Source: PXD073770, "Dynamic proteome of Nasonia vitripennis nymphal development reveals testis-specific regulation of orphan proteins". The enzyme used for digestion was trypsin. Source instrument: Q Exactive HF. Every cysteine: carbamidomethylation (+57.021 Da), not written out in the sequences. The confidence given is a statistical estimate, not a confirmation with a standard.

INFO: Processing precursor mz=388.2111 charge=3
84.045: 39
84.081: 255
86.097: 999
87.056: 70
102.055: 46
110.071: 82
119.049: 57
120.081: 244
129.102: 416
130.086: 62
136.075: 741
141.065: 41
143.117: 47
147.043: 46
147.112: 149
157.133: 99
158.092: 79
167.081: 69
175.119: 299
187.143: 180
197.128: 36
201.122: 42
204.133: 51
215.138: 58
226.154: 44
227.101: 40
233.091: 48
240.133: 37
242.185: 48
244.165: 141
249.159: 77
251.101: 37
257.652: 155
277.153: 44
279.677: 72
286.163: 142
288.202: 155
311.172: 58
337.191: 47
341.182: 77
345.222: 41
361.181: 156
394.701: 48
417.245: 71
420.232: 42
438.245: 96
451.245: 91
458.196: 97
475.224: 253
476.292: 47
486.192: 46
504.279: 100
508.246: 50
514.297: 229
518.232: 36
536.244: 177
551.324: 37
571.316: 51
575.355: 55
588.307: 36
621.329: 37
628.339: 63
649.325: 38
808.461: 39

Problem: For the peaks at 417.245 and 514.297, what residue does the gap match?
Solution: The spacing of 97.052 matches proline (P), whose residue mass is 97.053.

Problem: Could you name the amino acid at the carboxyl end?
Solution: The residue is arginine (R).

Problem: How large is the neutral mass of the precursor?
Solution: Applying (m/z − 1.00728) × 3 yields 1161.611 Da.

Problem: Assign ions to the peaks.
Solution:
- 175.119: y1 +R
- 288.202: y2 +I
- 417.245: y3 +E
- 514.297: y4 +P
- 257.652: y4++
- 536.244: b4
- 649.325: b5 +L
- 158.092: y1-NH3
- 518.232: b4-H2O
- 508.246: a4
- 621.329: a5
- 187.143: int TL-CO
- 197.128: int TL-H2O
- 215.138: int TL
- 227.101: int PE
- 84.045: E-H2O immonium
- 86.097: L/I immonium
- 102.055: E immonium
- 136.075: Y immonium

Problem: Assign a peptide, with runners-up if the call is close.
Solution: YRDTLPEIR
Assignment confidence: high, 98%
Probable second peptide in the scan: VKLYALNADR (3+), giving y3 361.181, y4 475.224, b5 575.355, y5 588.307